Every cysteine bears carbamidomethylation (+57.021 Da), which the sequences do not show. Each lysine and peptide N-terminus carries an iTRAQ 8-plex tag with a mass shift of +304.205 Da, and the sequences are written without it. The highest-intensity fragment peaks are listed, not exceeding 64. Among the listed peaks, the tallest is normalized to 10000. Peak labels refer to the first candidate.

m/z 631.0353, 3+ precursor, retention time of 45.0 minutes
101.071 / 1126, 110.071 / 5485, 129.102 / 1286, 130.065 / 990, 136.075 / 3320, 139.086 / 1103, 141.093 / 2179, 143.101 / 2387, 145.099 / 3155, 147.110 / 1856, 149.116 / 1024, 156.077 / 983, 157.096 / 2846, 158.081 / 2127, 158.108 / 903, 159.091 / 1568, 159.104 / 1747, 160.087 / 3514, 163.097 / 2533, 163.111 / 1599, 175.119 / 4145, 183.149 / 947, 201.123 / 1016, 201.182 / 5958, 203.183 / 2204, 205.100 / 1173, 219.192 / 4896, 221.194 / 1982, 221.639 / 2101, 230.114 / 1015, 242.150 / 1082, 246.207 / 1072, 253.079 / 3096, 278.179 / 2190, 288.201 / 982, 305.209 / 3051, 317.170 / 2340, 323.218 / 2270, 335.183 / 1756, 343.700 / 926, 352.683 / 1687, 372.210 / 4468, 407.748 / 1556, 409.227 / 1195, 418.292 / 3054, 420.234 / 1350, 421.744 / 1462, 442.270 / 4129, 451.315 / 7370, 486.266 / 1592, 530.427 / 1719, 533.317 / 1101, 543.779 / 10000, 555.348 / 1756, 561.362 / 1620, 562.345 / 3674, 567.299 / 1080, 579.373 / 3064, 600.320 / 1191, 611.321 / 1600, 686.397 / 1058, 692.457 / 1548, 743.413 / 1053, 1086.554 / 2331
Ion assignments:
451.315	y1
579.373	y2
692.457	y3
442.270	b1
221.639	b1++
555.348	b2
278.179	b2++
686.397	b3
343.700	b3++
743.413	b4
372.210	b4++
421.744	b5++
486.266	b6++
1086.554	b7
543.779	b7++
600.320	b8++
561.362	y2-H2O
562.345	y2-NH3
101.071	imm. Q
110.071	imm. H
305.209	whole tag
Best match: HLMGVEDLLQK 99%
PTMs: only the fixed ones
Molecular formula: C70[13C]14H143N21[15N]2O23S
Monoisotopic mass: 1890.0858 Da
Cleavages seen: 10 of 10
Source protein: Spectrin beta chain (C7M84_024728, A0A423U089)
Organism: Penaeus vannamei

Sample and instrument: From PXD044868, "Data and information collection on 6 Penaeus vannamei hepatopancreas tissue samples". The analysed material came from Penaeus vannamei. The sample: material: hepatopancreas; treatment: white spot syndrome virus infection; time: 12 h post infection. Digestion enzyme: trypsin. The data come from Q Exactive HF.